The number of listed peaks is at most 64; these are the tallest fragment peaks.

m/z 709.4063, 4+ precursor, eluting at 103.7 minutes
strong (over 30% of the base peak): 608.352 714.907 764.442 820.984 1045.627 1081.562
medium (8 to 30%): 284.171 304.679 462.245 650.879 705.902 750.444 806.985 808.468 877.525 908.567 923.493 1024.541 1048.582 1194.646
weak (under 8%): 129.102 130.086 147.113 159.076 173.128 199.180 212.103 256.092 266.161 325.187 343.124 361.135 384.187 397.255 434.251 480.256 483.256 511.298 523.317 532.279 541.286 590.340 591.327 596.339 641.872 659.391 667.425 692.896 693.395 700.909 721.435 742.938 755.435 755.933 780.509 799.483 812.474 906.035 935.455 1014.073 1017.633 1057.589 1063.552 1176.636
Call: [Carbamyl]-LLRGLAIQHPGTQVLIGTDSIPNLHK (60%)
Fragment assignments: y1 +K at 147.11, y2 +H at 284.17, y3 +L at 397.26, y4 +N at 511.30, y5 +P at 608.35, y5^2 at 304.68, y6 +I at 721.44, y7 +S at 808.47, y8 +D at 923.49, y9 +T at 1024.54, y10 +G at 1081.56, y10^2 at 541.29, y11 +I at 1194.65, b6 at 667.43, b7 +I at 780.51, b8 +Q at 908.57, b9 +H at 1045.63, b9^2 at 523.32, b12^2 +PGT at 650.88, b12^3 at 434.25, b13^2 +Q at 714.91, b14^2 +V at 764.44, b15^2 +L at 820.98, b16^2 +I at 877.53, b17^2 +G at 906.04, b19^2 +TD at 1014.07, b20^2 +S at 1057.59, y1-17 at 130.09, y2-18 at 266.16, y5-17 at 591.33, y10-18 at 1063.55, y10-18^2 at 532.28, b12-18^2 at 641.87, b13-18^2 at 705.90, b14-18^2 at 755.44, b14-17^2 at 755.93, b15-17^2 at 812.47, b20-18^2 at 1048.58, a1 at 129.10, a9 at 1017.63, GT internal at 159.08, PN internal at 212.10, IPN internal at 325.19, GTDS internal at 361.14, PGTQ internal at 384.19, PNLH internal at 462.25, PGTQV internal at 483.26, PGTQVL internal at 596.34

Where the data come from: Digested with trypsin. Fragmentation was carried out by HCD, with Orbitrap Exploris 480 as the instrument.